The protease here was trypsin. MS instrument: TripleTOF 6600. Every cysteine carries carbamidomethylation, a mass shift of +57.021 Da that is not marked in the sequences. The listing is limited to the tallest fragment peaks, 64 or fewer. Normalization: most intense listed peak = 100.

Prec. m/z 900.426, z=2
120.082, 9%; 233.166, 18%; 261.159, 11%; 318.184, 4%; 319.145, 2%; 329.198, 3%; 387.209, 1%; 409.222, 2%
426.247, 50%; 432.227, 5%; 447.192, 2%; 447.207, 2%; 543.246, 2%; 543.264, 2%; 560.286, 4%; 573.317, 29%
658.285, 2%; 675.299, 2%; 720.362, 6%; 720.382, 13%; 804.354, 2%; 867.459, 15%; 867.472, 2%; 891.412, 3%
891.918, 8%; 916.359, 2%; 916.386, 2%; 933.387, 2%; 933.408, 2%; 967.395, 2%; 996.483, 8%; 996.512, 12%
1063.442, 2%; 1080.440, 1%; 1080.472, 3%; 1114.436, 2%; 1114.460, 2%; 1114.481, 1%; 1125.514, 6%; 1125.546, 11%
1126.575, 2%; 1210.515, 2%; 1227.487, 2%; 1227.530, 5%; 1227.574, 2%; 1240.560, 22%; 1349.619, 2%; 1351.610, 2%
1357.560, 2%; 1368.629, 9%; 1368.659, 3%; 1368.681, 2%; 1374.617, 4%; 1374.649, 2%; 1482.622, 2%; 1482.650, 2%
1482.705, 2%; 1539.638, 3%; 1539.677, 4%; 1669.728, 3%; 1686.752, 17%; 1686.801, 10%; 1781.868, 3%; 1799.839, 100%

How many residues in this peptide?
15 residues.

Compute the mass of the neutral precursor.
A neutral mass of 1798.837 Da follows from (m/z − 1.00728) × 2.

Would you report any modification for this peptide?
No, none to report.

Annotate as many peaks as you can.
precursor (1799.839), y4 (426.247), y5 (573.317), y10 (1240.560), a2 (233.166), y14 (1686.752), y7 (867.459), y6 (720.382), y9 (1125.546), b2 (261.159), y11 (1368.629), immonium F (120.082), y8 (996.483), precursor-NH3 2+ (891.918), b10 (1227.530), b4 (432.227), y13 (1539.677), b5 (560.286), b3 (318.184), b11 (1374.617), y3 (329.198), precursor-H2O 2+ (891.412), y14-NH3 (1669.728), b9 (1080.472), b5-NH3 (543.264), y11-NH3 (1351.610), b8-NH3 (916.359), b7 (804.354), b10-NH3 (1210.515), b11-NH3 (1357.560), b6 (675.299), y4-NH3 (409.222), b6-NH3 (658.285), y12 (1482.650), b8 (933.387), b9-NH3 (1063.442)

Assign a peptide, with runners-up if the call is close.
#1 IFGNQDEEFFFPGPR - firm, 99%

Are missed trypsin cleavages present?
No.